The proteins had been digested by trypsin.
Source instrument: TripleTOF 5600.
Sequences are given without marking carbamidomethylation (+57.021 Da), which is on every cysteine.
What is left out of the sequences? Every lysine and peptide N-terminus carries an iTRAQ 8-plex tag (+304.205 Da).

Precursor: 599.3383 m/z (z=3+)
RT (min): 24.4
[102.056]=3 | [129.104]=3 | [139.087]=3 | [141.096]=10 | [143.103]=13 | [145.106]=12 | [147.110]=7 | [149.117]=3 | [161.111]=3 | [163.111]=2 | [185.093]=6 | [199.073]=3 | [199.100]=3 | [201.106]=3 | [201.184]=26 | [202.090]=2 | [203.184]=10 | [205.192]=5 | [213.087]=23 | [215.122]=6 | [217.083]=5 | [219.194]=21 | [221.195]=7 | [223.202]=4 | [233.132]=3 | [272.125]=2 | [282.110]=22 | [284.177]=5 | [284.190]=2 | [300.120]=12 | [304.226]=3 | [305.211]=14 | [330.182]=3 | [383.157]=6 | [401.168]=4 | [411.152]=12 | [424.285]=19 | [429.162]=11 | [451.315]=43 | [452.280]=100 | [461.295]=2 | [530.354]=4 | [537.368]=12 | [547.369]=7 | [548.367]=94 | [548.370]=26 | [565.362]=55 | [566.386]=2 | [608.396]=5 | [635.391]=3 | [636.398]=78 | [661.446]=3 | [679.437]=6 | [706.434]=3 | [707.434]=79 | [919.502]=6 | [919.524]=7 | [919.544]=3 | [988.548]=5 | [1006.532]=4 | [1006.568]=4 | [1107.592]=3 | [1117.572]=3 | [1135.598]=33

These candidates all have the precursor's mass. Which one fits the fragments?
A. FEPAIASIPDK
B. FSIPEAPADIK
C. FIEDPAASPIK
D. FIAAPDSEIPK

D, which is FIAAPDSEIPK. Number of matched b and y ions: 2 for A, 3 for B, 5 for C and 9 for D.

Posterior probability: 99%
Matched peaks: {"immonium E": 102.056, "int(PD-CO)": 185.093, "int(SE-H2O)": 199.073, "int(PD)": 213.087, "int(SE)": 217.083, "int(PDS-H2O)": 282.110, "int(PDS)": 300.120, "cleaved tag": 305.211, "a1": 424.285, "int(PDSE)": 429.162, "y1": 451.315, "b1": 452.280, "y2-H2O": 530.354, "a2": 537.368, "y2": 548.370, "b2": 565.362, "a3": 608.396, "b3": 636.398, "y3": 661.446, "a4": 679.437, "b4": 707.434, "b6": 919.524, "b7-H2O": 988.548, "a8": 1107.592, "b8-H2O": 1117.572, "b8": 1135.598}